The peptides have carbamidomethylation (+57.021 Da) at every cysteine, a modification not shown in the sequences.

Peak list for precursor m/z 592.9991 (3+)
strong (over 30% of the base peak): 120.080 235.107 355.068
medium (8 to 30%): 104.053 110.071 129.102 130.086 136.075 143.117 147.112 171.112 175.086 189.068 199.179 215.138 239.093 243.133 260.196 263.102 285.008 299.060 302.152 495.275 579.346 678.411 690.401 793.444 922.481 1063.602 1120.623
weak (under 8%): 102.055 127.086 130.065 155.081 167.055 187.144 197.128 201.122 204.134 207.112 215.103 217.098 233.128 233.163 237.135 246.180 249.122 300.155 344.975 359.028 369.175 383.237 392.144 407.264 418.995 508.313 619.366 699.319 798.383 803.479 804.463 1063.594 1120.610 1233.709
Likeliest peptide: MGLELLGPYLAHVHVK
Estimated confidence: 99%
Modifications: none
Elemental formula: C83H133N21O20S
Monoisotopic mass: 1775.9756 Da
Explained intensity: 28%
Cleavages seen: 11 of 15
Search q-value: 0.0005
Order taken from the database: M1-G2, E4-L5, P8-Y9, H12-V13
Interpreted peaks: 147.112 -> y1+, 246.180 -> y2+, 383.237 -> y3+, 619.366 -> y5+, 690.401 -> y6+, 803.479 -> y7+, 1063.602 -> y9+, 1120.623 -> y10+, 1233.709 -> y11+, 189.068 -> b2+, 302.152 -> b3+, 129.102 -> y1-H2O+, 130.086 -> y1-NH3+, 300.155 -> internal-GLE, 102.055 -> imm. E, 104.053 -> imm. M, 110.071 -> imm. H, 136.075 -> imm. Y

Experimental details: Enzyme: trypsin. The instrument in this experiment was Q Exactive. Processing: isotope clusters collapsed and converted to charge 1; other peaks left as measured.